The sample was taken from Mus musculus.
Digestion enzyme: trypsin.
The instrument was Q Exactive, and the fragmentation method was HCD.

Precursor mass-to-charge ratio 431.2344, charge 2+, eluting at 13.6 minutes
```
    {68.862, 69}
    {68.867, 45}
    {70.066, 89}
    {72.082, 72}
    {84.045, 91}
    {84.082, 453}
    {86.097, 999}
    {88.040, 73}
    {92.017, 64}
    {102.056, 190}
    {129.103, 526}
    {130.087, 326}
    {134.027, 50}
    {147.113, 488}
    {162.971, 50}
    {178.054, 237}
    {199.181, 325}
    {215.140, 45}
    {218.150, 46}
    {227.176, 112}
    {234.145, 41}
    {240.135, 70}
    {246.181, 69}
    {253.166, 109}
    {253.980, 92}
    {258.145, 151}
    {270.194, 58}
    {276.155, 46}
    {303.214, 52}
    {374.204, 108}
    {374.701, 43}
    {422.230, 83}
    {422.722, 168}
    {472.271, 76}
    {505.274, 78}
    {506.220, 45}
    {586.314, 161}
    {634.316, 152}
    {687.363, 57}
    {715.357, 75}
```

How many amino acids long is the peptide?
Length: 7 residues.

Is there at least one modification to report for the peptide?
No, there is none to report.

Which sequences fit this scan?
1. IRMANEK 99%

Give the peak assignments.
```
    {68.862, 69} n/a
    {68.867, 45} n/a
    {70.066, 89} n/a
    {72.082, 72} n/a
    {84.045, 91} E-H2O immonium
    {84.082, 453} K-NH3 immonium
    {86.097, 999} L/I immonium
    {88.040, 73} n/a
    {92.017, 64} n/a
    {102.056, 190} E immonium
    {129.103, 526} y1-H2O
    {130.087, 326} y1-NH3
    {134.027, 50} n/a
    {147.113, 488} y1
    {162.971, 50} n/a
    {178.054, 237} n/a
    {199.181, 325} n/a
    {215.140, 45} n/a
    {218.150, 46} n/a
    {227.176, 112} n/a
    {234.145, 41} n/a
    {240.135, 70} n/a
    {246.181, 69} n/a
    {253.166, 109} b2-NH3
    {253.980, 92} n/a
    {258.145, 151} y2-H2O
    {270.194, 58} b2
    {276.155, 46} y2
    {303.214, 52} n/a
    {374.204, 108} n/a
    {374.701, 43} n/a
    {422.230, 83} p-H2O²⁺
    {422.722, 168} p-NH3²⁺
    {472.271, 76} b4
    {505.274, 78} n/a
    {506.220, 45} n/a
    {586.314, 161} b5
    {634.316, 152} n/a
    {687.363, 57} a6
    {715.357, 75} b6
```

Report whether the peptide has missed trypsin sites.
Uncut after R2; total 1.

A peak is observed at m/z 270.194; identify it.
m/z 270.194 = b2; the first 2 residues (IR), charge 1+.

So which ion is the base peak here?
The m/z 86.097 peak is L/I immonium, meaning the immonium ion of leucine or isoleucine.